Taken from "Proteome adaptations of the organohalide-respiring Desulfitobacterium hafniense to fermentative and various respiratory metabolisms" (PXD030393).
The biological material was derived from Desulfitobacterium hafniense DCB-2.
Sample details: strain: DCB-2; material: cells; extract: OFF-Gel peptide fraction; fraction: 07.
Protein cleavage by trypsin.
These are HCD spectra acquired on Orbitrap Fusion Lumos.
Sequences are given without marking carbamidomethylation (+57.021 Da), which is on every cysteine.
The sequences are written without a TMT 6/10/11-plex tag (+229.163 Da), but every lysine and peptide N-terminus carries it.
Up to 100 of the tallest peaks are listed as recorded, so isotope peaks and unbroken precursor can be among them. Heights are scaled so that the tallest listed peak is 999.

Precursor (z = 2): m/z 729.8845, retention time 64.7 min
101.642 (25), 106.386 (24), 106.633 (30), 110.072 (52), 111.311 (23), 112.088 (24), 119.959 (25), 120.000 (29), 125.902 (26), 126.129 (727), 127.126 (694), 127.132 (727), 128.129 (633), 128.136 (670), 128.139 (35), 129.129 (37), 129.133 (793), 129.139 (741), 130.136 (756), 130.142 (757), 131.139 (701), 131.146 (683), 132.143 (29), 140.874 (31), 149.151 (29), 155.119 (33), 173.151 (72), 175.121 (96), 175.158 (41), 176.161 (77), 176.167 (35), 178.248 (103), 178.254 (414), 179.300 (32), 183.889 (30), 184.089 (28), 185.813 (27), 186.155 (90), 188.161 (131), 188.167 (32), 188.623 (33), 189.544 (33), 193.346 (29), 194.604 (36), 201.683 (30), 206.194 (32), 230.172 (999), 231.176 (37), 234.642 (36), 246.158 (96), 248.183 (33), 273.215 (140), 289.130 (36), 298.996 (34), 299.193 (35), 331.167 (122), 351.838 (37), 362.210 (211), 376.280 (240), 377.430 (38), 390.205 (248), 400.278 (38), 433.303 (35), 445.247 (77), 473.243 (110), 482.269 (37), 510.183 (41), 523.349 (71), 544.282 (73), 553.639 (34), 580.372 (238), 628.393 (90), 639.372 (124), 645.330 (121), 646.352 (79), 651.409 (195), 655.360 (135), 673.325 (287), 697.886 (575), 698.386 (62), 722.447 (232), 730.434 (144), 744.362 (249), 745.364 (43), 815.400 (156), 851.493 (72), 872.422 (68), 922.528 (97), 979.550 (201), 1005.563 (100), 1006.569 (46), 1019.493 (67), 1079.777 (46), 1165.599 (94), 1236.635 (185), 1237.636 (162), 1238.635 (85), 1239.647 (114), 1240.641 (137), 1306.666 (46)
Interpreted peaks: 376.280 -> y1+, 523.349 -> y2+, 580.372 -> y3+, 651.409 -> y4+, 722.447 -> y5+, 851.493 -> y6+, 922.528 -> y7+, 390.205 -> b1+, 1005.563 -> y8-CH4SO+, 473.243 -> b2-CH4SO+, 544.282 -> b3-CH4SO+, 673.325 -> b4-CH4SO+, 744.362 -> b5-CH4SO+, 815.400 -> b6-CH4SO+, 872.422 -> b7-CH4SO+, 1019.493 -> b8-CH4SO+, 362.210 -> a1+, 697.886 -> precursor-CH4SO++, 230.172 -> cleaved tag, 126.129 -> reporter, 127.126 -> reporter, 127.132 -> reporter, 128.129 -> reporter, 128.136 -> reporter, 128.139 -> reporter, 129.129 -> reporter, 129.133 -> reporter, 129.139 -> reporter, 130.136 -> reporter, 130.142 -> reporter, 131.139 -> reporter, 131.146 -> reporter, 132.143 -> reporter 13C, 231.176 -> cleaved tag 13C, 698.386 -> precursor-CH4SO++ 13C, 745.364 -> b5-CH4SO+ 13C, 1006.569 -> y8-CH4SO+ 13C
Potential peptides:
1. CM[+15.9949]AEAAGFK (prob. 99%)
Theoretical neutral mass: 1457.7413 Da
Backbone bonds with an ion: 8 of 8
Source protein: Cobalamin B12-binding domain protein (Dhaf_1835, B8FQI7)
Residues: 112-120
Species: Desulfitobacterium hafniense
Observed mass: 1457.754 Da
Residues whose order the peaks leave open: none